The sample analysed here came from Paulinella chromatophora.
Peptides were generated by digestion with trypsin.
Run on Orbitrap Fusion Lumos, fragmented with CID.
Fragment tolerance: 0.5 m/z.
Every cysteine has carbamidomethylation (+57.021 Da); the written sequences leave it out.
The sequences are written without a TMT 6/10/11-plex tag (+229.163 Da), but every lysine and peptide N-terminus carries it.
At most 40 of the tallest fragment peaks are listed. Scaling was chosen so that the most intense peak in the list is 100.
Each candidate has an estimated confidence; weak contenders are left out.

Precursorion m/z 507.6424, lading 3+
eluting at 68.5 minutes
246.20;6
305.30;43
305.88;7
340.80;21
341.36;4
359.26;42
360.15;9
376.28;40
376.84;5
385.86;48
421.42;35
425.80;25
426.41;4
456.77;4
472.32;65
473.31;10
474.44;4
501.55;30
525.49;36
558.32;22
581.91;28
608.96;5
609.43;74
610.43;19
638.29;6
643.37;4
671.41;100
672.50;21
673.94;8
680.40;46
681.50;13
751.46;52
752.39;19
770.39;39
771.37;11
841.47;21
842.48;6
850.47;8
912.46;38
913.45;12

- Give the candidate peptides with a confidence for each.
  VGDGLVAAHIIAR
Confidence: secure
Lower-ranked matches: none close

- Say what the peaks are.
  b5 (671.41); y5 (609.43); y4 (472.32); y7 (751.46); b6^2 (385.86); y6 (680.40); y5^2 (305.30); y3 (359.26); y7^2 (376.28); b6 (770.39); b8 (912.46); b9^2 (525.49); b7^2 (421.42); p-H2O^3 (501.55); b10^2 (581.91); y8^2 (425.80); b4 (558.32); b5+i (672.50); b7 (841.47); y6^2 (340.80); y7+i (752.39); y5+i (610.43); y6+i (681.50); b8+i (913.45); b6+i (771.37); y3+i (360.15); y8 (850.47); b12^2 (673.94); b7+i (842.48); b11^2 (638.29); y2 (246.20); a5 (643.37); b8^2 (456.77)

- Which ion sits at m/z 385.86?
  mz=385.86; ion=b6^2; description=the first 6 residues (VGDGLV), charge 2+

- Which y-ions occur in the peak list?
  y2, y3, y4, y5, y6, y7 and y8.